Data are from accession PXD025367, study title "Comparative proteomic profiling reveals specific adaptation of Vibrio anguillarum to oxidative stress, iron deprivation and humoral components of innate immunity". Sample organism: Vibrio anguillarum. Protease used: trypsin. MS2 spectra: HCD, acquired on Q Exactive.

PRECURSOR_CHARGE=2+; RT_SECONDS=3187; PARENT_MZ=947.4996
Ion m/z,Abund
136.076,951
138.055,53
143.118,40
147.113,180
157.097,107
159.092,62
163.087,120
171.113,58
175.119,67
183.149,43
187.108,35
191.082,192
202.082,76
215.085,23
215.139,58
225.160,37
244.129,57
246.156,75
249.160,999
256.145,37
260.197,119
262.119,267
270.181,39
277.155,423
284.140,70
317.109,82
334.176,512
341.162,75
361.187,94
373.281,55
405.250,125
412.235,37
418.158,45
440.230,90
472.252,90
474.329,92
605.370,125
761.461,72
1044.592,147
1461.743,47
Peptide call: YIGVSNDTPWGVMTLLK
Estimated confidence: high, 99%
Alternatives: none
Modifications: none | Chemical formula: C87H136N20O25S | Precursor error: +7.4 ppm | Cleavages seen: 10 of 16 | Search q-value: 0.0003 | Neutral mass: 1892.985 Da | Order not fixed by the main ion series: Y1-I2, S5-T8, P9-W10, G11-V12
Annotated peaks: 136.076 (immonium Y), 143.118 (int(IG-CO)), 147.113 (y1), 157.097 (int(GV)), 159.092 (immonium W), 171.113 (int(IG)), 187.108 (int(VS)), 202.082 (int(SN)), 215.139 (int(TL)), 244.129 (int(GVS)), 249.160 (a2), 256.145 (int(PW-CO)), 260.197 (y2), 270.181 (int(IGV)), 277.155 (b2), 284.140 (int(PW)), 317.109 (int(SND)), 334.176 (b3), 341.162 (int(PWG)), 373.281 (y3), 418.158 (int(SNDT)), 440.230 (int(PWGV)), 474.329 (y4), 605.370 (y5), 761.461 (y7), 1044.592 (y9), 1461.743 (y13)